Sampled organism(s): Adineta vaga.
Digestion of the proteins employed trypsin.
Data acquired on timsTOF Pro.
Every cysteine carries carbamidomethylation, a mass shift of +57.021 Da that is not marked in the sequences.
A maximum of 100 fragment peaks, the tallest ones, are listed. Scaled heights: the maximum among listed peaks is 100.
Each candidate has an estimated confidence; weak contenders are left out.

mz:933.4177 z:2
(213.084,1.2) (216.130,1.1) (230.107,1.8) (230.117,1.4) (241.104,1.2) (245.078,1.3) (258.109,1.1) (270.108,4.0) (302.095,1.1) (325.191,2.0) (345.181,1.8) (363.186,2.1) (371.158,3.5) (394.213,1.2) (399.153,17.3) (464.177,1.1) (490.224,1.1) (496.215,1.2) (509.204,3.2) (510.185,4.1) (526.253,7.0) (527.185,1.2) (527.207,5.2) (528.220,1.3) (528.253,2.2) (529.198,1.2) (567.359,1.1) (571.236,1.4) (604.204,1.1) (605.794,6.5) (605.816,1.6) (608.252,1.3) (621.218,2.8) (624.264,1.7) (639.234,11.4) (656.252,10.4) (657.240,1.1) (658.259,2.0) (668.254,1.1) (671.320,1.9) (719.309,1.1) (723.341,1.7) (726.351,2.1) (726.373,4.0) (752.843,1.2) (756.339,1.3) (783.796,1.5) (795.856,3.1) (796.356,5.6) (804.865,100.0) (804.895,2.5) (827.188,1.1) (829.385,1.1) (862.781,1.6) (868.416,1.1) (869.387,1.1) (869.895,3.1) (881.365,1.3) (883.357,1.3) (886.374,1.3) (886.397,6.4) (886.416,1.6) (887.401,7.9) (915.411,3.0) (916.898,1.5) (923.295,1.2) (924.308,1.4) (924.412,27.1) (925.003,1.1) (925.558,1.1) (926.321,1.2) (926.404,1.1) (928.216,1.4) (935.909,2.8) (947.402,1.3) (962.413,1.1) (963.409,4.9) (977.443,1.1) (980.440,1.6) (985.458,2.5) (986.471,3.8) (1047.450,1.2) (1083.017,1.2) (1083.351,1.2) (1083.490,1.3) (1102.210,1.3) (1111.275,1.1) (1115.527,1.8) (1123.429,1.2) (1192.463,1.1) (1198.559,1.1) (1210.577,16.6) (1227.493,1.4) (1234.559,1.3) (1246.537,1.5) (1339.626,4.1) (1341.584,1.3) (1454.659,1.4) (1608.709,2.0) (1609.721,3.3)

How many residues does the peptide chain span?
The peptide is 16 residues long.

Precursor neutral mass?
The calculation (m/z − 1.00728) × 2 returns 1864.821 Da.

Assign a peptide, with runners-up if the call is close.
  QEPGDEPQVCSLYESK 99%

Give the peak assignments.
804.865 (y14 2+) | 924.412 (precursor-H2O 2+) | 399.153 (int(EPGD)) | 1210.577 (y10) | 639.234 (b6-NH3) | 656.252 (b6) | 526.253 (y4) | 605.794 (y10 2+) | 886.397 (y7) | 796.356 (y14-NH3 2+) | 527.207 (b5) | 963.409 (b9-NH3) | 1339.626 (y11) | 510.185 (b5-NH3) | 270.108 (int(PGD)) | 726.373 (y6) | 1609.721 (y14 iso1) | 509.204 (b5-H2O) | 795.856 (y14-H2O 2+) | 985.458 (y8) | 363.186 (y3) | 1608.709 (y14) | 345.181 (y3-H2O) | 624.264 (int(PGDEPQ)) | 980.440 (b9) | 1454.659 (y12) | 1227.493 (b11) | 230.117 (a2) | 245.078 (int(DE)) | 756.339 (y13 2+) | 881.365 (b8) | 1123.429 (b10-NH3) | 258.109 (b2) | 719.309 (y12-NH3 2+) | 869.387 (y15 2+) | 962.413 (b9-H2O)

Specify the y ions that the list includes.
y3, y4, y6, y7, y8, y10, y11, y12, y13, y14 and y15.

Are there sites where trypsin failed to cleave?
No site was missed.

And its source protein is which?
Glutathione peroxidase (EDS130_LOCUS36936, A0A815M6Q1, Adineta ricciae), residues 124 to 139; it is shared, with other genes numbering 4.

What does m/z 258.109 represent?
The ion observed at m/z 258.109 is b2. It represents the first 2 residues (QE), charge 1+.